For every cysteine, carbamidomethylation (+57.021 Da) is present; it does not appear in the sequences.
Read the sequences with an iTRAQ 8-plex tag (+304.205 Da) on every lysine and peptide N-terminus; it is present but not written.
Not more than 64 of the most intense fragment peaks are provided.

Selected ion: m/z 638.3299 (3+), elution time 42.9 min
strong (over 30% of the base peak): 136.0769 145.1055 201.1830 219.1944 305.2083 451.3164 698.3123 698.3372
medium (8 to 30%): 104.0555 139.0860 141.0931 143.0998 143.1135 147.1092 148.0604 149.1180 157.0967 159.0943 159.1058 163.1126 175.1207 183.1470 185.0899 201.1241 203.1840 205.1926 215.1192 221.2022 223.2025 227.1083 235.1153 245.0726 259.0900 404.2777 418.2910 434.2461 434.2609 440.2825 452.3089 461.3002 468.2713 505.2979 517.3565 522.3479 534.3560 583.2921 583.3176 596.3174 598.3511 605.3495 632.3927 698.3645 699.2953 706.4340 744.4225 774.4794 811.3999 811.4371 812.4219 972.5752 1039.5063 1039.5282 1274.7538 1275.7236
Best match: YDDLIDEFM(ox)K (99%)
Modifications: oxidation on M9; Molecular formula: C72[13C]14H133N17[15N]2O27S; Error: -3.7 ppm; Explained intensity: 26%; Bond coverage: 7 of 9; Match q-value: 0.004; Protein match: Malic enzyme (ME2, A0ABI7XCF1); Protein positions: 231-240; Taxon: Felis catus; Precursor neutral mass: 1911.968 Da
Peak identities: 451.3164: y1+; 598.3511: y2+; 468.2713: b1+; 583.2921: b2+; 698.3372: b3+; 811.3999: b4+; 1039.5282: b6+; 534.3560: y2-CH4SO+; 440.2825: a1+; 104.0555: imm. M; 136.0769: imm. Y

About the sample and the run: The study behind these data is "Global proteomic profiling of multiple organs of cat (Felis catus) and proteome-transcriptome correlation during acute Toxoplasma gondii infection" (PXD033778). Organism: Felis catus. Recorded for this sample: time: 7 days post-infection. Protease for the digest: trypsin. The mass spectrometer used for acquisition was TripleTOF 5600.